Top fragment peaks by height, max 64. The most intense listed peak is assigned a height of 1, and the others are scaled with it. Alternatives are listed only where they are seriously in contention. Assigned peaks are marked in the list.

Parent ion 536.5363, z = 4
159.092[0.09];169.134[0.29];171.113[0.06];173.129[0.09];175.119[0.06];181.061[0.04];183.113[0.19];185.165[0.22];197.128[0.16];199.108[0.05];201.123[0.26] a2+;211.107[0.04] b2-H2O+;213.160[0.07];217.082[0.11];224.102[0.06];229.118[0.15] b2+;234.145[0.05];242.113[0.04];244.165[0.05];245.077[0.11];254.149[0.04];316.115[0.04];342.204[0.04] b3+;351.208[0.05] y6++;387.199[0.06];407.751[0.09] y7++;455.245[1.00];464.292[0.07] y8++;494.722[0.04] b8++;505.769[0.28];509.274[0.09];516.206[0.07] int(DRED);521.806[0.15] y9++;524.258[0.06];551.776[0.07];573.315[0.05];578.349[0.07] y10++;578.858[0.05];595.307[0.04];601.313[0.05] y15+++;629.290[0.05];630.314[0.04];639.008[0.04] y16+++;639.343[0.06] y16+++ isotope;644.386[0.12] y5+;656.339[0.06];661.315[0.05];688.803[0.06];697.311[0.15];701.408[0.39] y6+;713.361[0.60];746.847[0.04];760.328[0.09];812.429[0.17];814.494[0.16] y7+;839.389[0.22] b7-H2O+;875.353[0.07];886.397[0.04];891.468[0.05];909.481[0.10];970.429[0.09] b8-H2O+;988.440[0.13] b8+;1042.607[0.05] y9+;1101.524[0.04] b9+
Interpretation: EVLDREDMIDLLGPRPFK (prob. 90%)
Formula: C95H155N25O29S
Calculated monoisotopic mass: 2142.1143 Da
Intensity explained: 32%
Species: Nematostella vectensis
Neutral mass: 2142.116 Da
Order not fixed by the main ion series: E1-V2, D4-M8, P14-K18

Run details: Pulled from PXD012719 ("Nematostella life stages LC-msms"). Sample source (organism): Nematostella vectensis. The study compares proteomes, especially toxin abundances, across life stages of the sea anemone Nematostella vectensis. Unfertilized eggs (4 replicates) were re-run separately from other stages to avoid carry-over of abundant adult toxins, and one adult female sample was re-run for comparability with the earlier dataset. Proteins were proteolysed with trypsin. The measurements used Q Exactive as the mass spectrometer and HCD for fragmentation.